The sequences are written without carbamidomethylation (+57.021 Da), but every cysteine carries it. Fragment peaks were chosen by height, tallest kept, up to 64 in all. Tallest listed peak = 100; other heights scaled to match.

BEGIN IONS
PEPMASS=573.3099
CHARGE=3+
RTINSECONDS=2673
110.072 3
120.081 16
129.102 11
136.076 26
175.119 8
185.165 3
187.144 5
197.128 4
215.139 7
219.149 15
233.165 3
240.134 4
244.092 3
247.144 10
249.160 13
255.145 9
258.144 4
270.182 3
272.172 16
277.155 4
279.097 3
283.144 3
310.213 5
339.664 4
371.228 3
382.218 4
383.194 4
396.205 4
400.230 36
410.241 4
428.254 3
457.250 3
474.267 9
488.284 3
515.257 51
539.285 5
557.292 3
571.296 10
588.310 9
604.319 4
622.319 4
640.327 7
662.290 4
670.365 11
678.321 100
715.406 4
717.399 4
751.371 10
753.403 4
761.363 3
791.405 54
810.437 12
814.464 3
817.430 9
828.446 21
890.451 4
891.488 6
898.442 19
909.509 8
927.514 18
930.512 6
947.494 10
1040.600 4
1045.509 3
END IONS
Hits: {"EKIEGTLGVLYDQPR": "very strong"}
Mass error: +1.9 ppm; Explained intensity: 68%; Bond coverage: 11 of 14; Protein's organism: Homo sapiens
Annotation: imm. Y 136.076, y1 175.119, int TL-CO 187.144, int TL-H2O 197.128, int TL 215.139, b2-H2O 240.134, int DQ 244.092, int LY-CO 249.160, y2-NH3 255.145, b2 258.144, int LGV 270.182, y2 272.172, int LY 277.155, int YD 279.097, y5 2+ 339.664, b3 371.228, y3-H2O 382.218, y6 2+ 396.205, y3 400.230, y4 515.257, b5-H2O 539.285, b5 557.292, b6-H2O 640.327, y5 678.321, y6 791.405, b8-H2O 810.437, b8 828.446, b9-H2O 909.509, b9 927.514, y8 947.494, b10 1040.600

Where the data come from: Taxon: Homo sapiens. Protease: trypsin. Fragmentation was done with HCD.